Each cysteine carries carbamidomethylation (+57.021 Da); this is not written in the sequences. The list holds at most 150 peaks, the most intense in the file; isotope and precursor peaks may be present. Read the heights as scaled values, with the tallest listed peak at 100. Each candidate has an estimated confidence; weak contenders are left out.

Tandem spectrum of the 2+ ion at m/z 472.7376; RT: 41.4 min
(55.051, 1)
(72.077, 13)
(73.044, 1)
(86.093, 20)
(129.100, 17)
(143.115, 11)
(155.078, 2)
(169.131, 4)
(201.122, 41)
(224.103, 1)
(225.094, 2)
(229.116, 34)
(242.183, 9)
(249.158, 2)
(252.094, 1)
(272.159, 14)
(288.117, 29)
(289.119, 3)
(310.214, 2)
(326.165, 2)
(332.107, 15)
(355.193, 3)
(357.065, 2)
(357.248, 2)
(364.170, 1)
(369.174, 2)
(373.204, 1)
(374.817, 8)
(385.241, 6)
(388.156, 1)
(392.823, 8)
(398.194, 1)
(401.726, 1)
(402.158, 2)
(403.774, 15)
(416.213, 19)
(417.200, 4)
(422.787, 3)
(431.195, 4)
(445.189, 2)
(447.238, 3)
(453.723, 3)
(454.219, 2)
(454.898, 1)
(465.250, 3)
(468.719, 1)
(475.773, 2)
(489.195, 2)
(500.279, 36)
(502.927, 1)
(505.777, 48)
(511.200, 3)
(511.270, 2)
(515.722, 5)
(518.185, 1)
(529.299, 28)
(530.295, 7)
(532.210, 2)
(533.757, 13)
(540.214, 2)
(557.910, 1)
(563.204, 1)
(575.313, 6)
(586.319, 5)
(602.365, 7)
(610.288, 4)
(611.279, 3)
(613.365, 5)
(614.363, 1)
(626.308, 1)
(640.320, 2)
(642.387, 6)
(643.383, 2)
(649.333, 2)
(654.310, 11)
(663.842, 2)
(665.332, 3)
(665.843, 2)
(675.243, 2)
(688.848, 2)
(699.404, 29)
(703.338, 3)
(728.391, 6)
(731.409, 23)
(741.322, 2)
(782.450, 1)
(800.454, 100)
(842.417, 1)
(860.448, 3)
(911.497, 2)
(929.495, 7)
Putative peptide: TDDIPEVR
Confidence: 90%
Molecular formula: C39H65N11O16; Calculated mass: 943.4611 Da; Precursor error: -0.5 ppm; Intensity explained: 9%; Bond coverage: 3 of 7; Order not fixed by the main ion series: T1-D2, P5-R8
Fragment annotation: 500.279 y4 | 613.365 y5 | 728.391 y6 | 332.107 b3 | 445.189 b4 | 614.363 y5 isotope

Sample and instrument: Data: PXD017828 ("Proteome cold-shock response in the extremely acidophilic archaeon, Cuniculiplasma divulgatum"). The sample material stems from Cuniculiplasma divulgatum. The study asks how the acidophilic archaeon Cuniculiplasma divulgatum responds to a short cold shock. Triplicate exponential cultures grown at 37 °C were split; one half was placed at 0 °C for 3 h while the other half stayed at 37 °C, and intracellular proteomes were compared by label-free quantification. Sample details: strain: S5 (JCM 30642T); material: cells; medium: modified DSMZ medium 88. Digestion of the proteins employed trypsin.